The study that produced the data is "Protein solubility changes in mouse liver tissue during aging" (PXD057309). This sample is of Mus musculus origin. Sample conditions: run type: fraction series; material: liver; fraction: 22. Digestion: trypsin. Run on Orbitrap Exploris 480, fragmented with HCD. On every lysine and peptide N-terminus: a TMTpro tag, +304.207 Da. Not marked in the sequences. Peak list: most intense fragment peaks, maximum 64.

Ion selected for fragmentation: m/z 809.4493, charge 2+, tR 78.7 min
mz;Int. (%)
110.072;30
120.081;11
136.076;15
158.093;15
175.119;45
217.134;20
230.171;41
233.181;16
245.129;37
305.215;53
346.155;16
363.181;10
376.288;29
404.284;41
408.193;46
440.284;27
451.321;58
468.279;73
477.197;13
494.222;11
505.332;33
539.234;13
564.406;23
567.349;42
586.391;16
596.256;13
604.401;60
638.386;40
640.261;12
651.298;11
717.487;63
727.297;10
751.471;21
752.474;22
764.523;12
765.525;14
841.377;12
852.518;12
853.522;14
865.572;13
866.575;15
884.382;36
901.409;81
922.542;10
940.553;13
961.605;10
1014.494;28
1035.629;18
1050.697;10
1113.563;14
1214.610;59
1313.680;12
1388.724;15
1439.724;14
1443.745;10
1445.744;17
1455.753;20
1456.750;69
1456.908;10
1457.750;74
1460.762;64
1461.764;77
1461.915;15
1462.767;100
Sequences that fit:
1. VTVIPFYMGMR	99%
Modified residues: only the fixed ones
Formula: C69[13C]7H121N15[15N]2O17S2
Calculated mass: 1616.8743 Da
Precursor mass error: +6.0 ppm
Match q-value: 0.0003
Precursor neutral mass: 1616.884 Da
Residues the ladder does not order: P5-F6, G9-M10
Assigned peaks: 120.08 imm(F), 136.08 imm(Y), 158.09 y1-NH3, 175.12 y1, 305.22 tag ion, 346.16 y3-NH3, 363.18 y3, 376.29 a1, 404.28 b1, 408.19 PFY internal, 477.20 y4-NH3, 494.22 y4, 505.33 b2, 539.23 PFYM internal, 586.39 b3-H2O, 596.26 PFYMG internal, 604.40 b3, 640.26 y5-NH3, 717.49 b4, 727.30 PFYMGM internal, 884.38 y7-NH3, 901.41 y7, 961.61 b6, 1014.49 y8, 1113.56 y9, 1214.61 y10
Apparently also in the isolation window: YVALTSLLK [z=2] - 451.32 y1, 564.41 y2, 567.35 b2, 638.39 b3, 751.47 b4, 764.52 y4, 852.52 b5, 865.57 y5